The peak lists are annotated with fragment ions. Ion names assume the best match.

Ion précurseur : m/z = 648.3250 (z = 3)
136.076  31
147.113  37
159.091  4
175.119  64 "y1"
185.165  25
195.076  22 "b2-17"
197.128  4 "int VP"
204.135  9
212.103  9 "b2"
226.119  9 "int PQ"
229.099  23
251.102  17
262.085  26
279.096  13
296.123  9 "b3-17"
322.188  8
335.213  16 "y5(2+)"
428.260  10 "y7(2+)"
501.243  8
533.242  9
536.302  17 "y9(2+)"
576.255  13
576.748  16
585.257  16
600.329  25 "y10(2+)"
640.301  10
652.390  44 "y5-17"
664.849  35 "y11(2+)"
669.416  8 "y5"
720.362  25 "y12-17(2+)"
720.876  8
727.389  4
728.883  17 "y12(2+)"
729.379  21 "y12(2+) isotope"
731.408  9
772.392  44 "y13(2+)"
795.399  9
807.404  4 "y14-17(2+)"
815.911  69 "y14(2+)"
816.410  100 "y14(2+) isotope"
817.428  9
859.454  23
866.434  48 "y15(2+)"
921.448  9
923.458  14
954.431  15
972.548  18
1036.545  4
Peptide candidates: {"NPTSSQEQSESVPQLRR": "very strong, 99%"}
PTMs: none
Monoisotopic mass: 1941.9504 Da
Error: +1.4 ppm
Matched intensity: 61%
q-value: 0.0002
Neutral mass: 1941.953 Da

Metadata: Sample organism: Arabidopsis thaliana. Conditions of this sample: strain: Col-0; material: roots; treatment: naphthyl acetic acid; dose: 5 µM; time: 3 days after treatment (17 days growth); medium: 0.3x Murashige and Skoog, 1% sucrose, liquid; extract: anti-GFP co-immunoprecipitation of crosslinked microsomes. The proteins underwent trypsin digestion. Instrument = Q Exactive.